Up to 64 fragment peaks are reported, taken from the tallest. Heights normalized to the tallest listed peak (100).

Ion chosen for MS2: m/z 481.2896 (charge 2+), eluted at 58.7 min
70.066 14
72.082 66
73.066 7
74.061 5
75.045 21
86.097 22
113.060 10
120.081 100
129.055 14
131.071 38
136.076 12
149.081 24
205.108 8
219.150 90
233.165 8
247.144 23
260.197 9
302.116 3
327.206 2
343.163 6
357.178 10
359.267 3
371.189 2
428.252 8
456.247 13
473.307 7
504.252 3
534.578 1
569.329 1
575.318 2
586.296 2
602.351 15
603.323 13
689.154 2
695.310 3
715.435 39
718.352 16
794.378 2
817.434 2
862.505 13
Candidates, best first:
1. VFLENVIK: 0.99
Mods: none
Elemental formula: C46H76N10O12
Mass error: +0.2 ppm
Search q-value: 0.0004
Protein's organism: Plasmodium falciparum
Order not fixed by the main ion series: I7-K8
Fragment matches: y2+ = 260.20, y3+ = 359.27, y4+ = 473.31, y5+ = 602.35, y6+ = 715.44, y7+ = 862.51, b2+ = 247.14, a2+ = 219.15, ENV internal = 343.16, LEN internal = 357.18, LENV internal = 456.25, V immonium = 72.08, L/I immonium = 86.10, F immonium = 120.08

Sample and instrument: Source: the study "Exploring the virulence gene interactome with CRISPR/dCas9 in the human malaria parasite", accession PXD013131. Taxonomy: Plasmodium falciparum 3D7. Formaldehyde cross-linked ring-stage parasites, nuclear chromatin sonicated, anti-HA immunoprecipitation of dCas9-3HA, on-bead trypsin/LysC digestion, C18 StageTip desalting; nanoLC-MS/MS data-dependent label-free on Q Exactive HF-X. Experimental condition: strain: 3D7. For digestion, trypsin was used. Peptides were fragmented with HCD and the spectra were recorded on Q Exactive HF-X.